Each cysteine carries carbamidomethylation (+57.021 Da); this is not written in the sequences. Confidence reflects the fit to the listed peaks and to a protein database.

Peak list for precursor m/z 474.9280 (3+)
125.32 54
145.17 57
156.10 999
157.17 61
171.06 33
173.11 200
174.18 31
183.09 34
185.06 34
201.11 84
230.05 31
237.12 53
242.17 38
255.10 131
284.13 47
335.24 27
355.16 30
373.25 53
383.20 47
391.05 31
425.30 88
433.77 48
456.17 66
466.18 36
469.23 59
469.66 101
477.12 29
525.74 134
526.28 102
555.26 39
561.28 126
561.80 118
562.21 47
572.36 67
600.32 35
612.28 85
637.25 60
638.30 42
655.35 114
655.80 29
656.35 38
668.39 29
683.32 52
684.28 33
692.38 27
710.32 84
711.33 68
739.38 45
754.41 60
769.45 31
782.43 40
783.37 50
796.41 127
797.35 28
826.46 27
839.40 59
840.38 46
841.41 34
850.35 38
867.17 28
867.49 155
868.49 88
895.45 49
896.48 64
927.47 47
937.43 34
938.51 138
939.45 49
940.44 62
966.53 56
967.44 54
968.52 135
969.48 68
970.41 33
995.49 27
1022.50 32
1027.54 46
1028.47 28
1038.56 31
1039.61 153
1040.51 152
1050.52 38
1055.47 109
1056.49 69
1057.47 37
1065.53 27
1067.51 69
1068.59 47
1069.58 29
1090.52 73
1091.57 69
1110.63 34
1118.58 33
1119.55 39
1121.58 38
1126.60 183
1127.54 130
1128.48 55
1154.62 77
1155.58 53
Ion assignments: y1 at 156.10; a2 at 173.11; b2-H2O at 183.09; b2 at 201.11; y2-H2O at 237.12; y2 at 255.10; b4-H2O at 355.16; b4 at 373.25; y3 at 383.20; y7 2+ at 433.77; y4-H2O at 466.18; y9 2+ at 525.74; y10 2+ at 561.28; y11 2+ at 612.28; y12 2+ at 655.35; y6 at 710.32; y8 at 937.43; y9 at 1050.52; y10 at 1121.58
Proposed sequence: LSTAIARPETQVH (99%)
Calculated monoisotopic mass: 1421.7627 Da
Error: -0.4 ppm
Protein: 5-methyltetrahydropteroyltriglutamate--homocysteine methyltransferase (metE, Q117R7)
Taxon: Trichodesmium erythraeum
Cleavage: one end was not made by the enzyme

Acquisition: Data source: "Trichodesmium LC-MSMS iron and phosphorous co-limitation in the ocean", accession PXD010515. The origin of the sample is Trichodesmium erythraeum IMS101. Sample conditions: strain: IMS101. Proteins were cut into peptides with trypsin. Spectra were acquired on Orbitrap Fusion. The fragment scans are low resolution (about ±0.5 m/z).